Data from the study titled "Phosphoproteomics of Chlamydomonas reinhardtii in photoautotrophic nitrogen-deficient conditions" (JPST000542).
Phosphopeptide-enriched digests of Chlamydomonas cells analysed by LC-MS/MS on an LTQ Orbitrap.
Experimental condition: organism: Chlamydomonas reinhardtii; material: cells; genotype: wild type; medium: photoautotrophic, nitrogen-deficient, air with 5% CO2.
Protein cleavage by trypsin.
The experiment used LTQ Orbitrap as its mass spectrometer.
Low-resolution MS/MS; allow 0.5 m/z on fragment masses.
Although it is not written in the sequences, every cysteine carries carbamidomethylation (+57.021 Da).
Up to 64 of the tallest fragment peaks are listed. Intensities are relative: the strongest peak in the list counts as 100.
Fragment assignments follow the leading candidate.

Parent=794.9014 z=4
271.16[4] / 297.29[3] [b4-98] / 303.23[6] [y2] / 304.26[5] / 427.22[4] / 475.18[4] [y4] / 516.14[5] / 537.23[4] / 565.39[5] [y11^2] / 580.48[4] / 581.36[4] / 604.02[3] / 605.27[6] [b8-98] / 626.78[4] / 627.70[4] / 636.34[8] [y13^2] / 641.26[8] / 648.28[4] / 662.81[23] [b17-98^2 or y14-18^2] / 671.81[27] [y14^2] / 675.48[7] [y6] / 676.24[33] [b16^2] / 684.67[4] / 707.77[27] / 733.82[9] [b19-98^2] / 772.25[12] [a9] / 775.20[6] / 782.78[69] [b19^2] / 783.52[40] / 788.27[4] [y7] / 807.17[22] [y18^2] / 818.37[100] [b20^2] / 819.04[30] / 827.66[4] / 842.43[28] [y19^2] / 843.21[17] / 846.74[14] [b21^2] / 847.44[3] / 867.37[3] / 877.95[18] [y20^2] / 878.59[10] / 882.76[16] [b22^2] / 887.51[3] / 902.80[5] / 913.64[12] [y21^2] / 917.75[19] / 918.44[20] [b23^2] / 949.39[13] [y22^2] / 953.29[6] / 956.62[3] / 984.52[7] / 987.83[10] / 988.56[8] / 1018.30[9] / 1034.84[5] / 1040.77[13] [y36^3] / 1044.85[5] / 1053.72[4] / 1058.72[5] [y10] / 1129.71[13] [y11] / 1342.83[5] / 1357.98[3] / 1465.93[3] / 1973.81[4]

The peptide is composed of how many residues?
37 residues.

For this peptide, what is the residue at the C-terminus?
Lysine, written K.

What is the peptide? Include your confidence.
#1 GAVS[Phospho]PGGPPPAAAVAAAAAAGAAAAAAAAQLAEGDRK | confident, 99%

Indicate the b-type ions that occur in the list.
b16, b19, b20, b21, b22 and b23.